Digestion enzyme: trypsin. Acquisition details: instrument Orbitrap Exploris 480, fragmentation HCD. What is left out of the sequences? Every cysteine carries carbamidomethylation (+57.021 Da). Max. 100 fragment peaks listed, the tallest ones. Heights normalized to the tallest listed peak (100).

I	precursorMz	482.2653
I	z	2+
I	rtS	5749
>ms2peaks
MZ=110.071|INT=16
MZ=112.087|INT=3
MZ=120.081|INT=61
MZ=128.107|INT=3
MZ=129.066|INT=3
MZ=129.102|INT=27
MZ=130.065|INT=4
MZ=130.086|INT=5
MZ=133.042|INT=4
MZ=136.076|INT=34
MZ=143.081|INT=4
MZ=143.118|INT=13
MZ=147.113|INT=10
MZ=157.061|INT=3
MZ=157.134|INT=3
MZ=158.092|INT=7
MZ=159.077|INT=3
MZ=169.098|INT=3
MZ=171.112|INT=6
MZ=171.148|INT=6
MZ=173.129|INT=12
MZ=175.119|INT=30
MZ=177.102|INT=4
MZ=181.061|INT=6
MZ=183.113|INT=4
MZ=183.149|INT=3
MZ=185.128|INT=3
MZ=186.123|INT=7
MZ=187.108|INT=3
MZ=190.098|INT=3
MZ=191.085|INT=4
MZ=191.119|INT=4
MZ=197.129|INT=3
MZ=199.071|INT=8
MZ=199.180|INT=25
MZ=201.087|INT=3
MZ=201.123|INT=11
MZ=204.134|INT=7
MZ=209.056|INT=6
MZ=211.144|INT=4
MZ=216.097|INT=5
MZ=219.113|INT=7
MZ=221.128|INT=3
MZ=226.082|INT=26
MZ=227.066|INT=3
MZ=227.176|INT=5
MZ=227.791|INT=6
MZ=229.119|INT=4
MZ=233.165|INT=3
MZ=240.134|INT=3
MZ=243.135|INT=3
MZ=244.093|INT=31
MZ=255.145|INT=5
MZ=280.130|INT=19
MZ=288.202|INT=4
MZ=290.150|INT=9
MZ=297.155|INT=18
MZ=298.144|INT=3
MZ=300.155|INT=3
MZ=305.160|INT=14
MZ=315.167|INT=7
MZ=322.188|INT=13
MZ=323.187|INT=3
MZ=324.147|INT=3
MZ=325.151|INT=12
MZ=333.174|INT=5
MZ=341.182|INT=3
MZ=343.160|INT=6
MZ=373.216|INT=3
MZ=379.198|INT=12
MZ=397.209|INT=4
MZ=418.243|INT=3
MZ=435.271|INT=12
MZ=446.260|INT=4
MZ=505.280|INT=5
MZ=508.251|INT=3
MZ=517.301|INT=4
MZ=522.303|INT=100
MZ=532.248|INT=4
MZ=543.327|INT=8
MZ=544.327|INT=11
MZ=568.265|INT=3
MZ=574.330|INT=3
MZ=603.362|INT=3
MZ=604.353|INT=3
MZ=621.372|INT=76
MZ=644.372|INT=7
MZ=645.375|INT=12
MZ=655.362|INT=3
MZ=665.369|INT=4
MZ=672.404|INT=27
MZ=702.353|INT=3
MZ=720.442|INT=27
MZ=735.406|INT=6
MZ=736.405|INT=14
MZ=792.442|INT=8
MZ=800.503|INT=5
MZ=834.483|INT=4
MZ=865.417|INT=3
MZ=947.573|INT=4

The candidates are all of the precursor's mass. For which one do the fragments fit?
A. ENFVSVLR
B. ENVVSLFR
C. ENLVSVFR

ENVVSLFR, choice B. Ion matches (b and y): 5 for A, 9 for B and 5 for C.

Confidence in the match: very high
Ions assigned:
522.30,y4
621.37,y5
120.08,imm F
244.09,b2
175.12,y1
720.44,y6
226.08,b2-H2O
305.16,y2-NH3
322.19,y2
325.15,b3-H2O
435.27,y3
173.13,internal-SL-CO
201.12,internal-SL
158.09,y1-NH3
315.17,a3
343.16,b3
505.28,y4-NH3
216.10,a2
183.11,internal-SL-H2O
834.48,y7
603.36,y5-H2O
227.07,b2-NH3
169.10,internal-VS-H2O
418.24,y3-NH3
112.09,imm R-NH3
187.11,internal-VS
Probably co-isolated: IIAFALEGK, charge 2, m/z 481.29; its peaks: y1 147.11, y2 204.13, b2 227.18, y3 333.17, y4 446.26, y5 517.30, y7 735.41